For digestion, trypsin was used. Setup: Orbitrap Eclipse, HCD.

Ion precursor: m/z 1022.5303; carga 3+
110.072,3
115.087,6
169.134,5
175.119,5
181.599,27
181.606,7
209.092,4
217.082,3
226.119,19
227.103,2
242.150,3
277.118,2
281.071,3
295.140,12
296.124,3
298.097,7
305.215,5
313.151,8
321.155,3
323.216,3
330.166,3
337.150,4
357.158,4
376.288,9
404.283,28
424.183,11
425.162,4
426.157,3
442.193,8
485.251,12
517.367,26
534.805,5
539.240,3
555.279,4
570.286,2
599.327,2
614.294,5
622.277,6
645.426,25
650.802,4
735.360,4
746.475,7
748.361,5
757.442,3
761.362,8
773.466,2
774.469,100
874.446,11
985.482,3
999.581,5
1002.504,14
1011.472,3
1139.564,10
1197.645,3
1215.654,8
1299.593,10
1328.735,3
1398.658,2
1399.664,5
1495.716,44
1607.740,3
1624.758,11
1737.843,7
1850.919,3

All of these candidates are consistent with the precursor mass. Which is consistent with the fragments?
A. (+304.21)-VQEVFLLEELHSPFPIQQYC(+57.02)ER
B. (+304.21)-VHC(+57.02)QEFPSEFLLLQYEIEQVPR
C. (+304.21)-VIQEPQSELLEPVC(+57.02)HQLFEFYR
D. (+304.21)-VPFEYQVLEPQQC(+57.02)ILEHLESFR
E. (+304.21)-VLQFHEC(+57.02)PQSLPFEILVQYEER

Candidate C. Matching b and y ions: 3 for A, 2 for B, 22 for C, 2 for D and 4 for E.

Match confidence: 0.99
Peak assignments:
mz,ion
110.072,imm H
175.119,y1
209.092,EP-H2O internal
217.082,SE internal
226.119,PQ internal
227.103,EP internal
242.150,IQ internal
277.118,FE internal
295.140,PQS-H2O internal
298.097,C(+57.02)H internal
305.215,cleaved tag
313.151,PQS internal
321.155,y2-NH3
330.166,SEL internal
357.158,PVC(+57.02) internal
376.288,a1
404.283,b1
426.157,C(+57.02)HQ internal
442.193,EPQS internal
485.251,y3
517.367,b2
539.240,C(+57.02)HQL internal
555.279,PQSEL internal
570.286,y8^2
614.294,y4
622.277,PVC(+57.02)HQ internal
645.426,b3
735.360,PVC(+57.02)HQL internal
746.475,a4
748.361,y11^2
757.442,b4-NH3
761.362,y5
774.469,b4
874.446,y6
985.482,y7-NH3
999.581,b6
1002.504,y7
1139.564,y8
1197.645,b8-H2O
1215.654,b8
1299.593,y9
1328.735,b9
1398.658,y10
1495.716,y11
1607.740,y12-NH3
1624.758,y12
1737.843,y13
1850.919,y14